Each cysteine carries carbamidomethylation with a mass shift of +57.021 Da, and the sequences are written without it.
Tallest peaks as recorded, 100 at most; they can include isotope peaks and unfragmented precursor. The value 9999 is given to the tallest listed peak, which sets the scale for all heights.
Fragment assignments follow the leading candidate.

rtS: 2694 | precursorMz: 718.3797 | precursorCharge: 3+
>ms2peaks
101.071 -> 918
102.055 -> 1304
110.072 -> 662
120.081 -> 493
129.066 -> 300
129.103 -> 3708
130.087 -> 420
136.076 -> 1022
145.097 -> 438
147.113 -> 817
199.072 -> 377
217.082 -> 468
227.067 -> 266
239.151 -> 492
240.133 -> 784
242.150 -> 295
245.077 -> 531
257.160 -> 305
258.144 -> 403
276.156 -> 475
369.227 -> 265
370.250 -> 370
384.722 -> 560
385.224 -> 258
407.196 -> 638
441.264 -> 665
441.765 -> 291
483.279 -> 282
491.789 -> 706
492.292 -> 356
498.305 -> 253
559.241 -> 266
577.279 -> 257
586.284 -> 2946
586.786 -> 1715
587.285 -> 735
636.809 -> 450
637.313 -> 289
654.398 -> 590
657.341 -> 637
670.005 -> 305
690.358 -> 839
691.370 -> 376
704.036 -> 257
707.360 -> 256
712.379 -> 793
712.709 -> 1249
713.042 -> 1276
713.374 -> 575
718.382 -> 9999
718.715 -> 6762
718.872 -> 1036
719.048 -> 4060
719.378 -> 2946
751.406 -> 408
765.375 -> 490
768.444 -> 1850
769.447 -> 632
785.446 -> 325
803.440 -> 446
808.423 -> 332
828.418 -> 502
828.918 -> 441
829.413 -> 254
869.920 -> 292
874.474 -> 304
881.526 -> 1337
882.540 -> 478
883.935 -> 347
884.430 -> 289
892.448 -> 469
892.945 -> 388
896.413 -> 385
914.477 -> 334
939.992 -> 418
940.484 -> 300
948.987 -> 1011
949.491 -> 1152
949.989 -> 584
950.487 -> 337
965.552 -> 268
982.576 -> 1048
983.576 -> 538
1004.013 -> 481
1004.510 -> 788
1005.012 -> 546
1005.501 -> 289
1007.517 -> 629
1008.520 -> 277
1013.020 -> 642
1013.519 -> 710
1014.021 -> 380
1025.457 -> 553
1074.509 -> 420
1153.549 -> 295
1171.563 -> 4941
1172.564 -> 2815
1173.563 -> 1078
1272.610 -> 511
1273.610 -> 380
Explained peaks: imm. Q at 101.071, imm. E at 102.055, imm. H at 110.072, b2-H2O++ at 120.081, y1-H2O+ at 129.103, y1-NH3+ at 130.087, y1+ at 147.113, b2-H2O+ at 239.151, b2-NH3+ at 240.133, int(QL) at 242.150, b2+ at 257.160, y2-H2O+ at 258.144, y2+ at 276.156, b3+ at 370.250, b7++ at 384.722, b7++ M+1 at 385.224, y3+ at 407.196, b8++ at 441.264, b8++ M+1 at 441.765, b9-NH3++ at 483.279, b9++ at 491.789, b9++ M+1 at 492.292, b4+ at 498.305, y9-H2O++ at 577.279, y9++ at 586.284, y9++ M+1 at 586.786, y9++ M+2 at 587.285, y10++ at 636.809, y10++ M+1 at 637.313, b6+ at 654.398, y5+ at 657.341, parent-H2O+++ at 712.379, parent-NH3+++ at 712.709, parent-NH3+++ M+1 at 713.042, parent-NH3+++ M+2 at 713.374, parent+++ at 718.382, parent+++ M+1 at 718.715, parent+++ M+2 at 719.048, parent+++ M+3 at 719.378, b7-NH3+ at 751.406, int(PCEKHI) at 765.375, b7+ at 768.444, b7+ M+1 at 769.447, b14-H2O++ at 808.423, y14++ at 828.418, y14++ M+1 at 828.918, y14++ M+2 at 829.413, b8+ at 881.526, y15-NH3++ at 883.935, y15-NH3++ M+1 at 884.430, y15++ at 892.448, y15++ M+1 at 892.945, y7+ at 914.477, y16-H2O++ at 939.992, y16++ at 948.987, y16++ M+1 at 949.491, y16++ M+2 at 949.989, y16++ M+3 at 950.487, b9-NH3+ at 965.552, b9+ at 982.576, b9+ M+1 at 983.576, b17++ at 1004.013, y17-NH3++ at 1004.510, y17-NH3++ M+1 at 1005.012, y17++ at 1013.020, y17++ M+1 at 1013.519, y17++ M+2 at 1014.021, y8+ at 1074.509, y9-H2O+ at 1153.549, y9+ at 1171.563, y9+ M+1 at 1172.564, y9+ M+2 at 1173.563, y10+ at 1272.610, y10+ M+1 at 1273.610
Possible peptides: {"KQLQGVNLTPCEKHIMEK": "very high"}
PTMs: only the fixed ones | Elemental formula: C92H157N27O28S2 | Monoisotopic mass: 2152.1133 Da | Mass error: +1.9 ppm | Share of listed intensity explained: 87% | Bonds covered: 14 of 17

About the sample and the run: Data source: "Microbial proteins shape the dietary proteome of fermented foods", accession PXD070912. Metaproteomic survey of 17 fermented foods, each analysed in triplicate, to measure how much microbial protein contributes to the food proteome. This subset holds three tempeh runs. The sample: material: tempeh; extract: SDS lysate, S-Trap tryptic peptides. The digestion used trypsin. Instrument: Orbitrap Exploris 480 (fragmentation by HCD).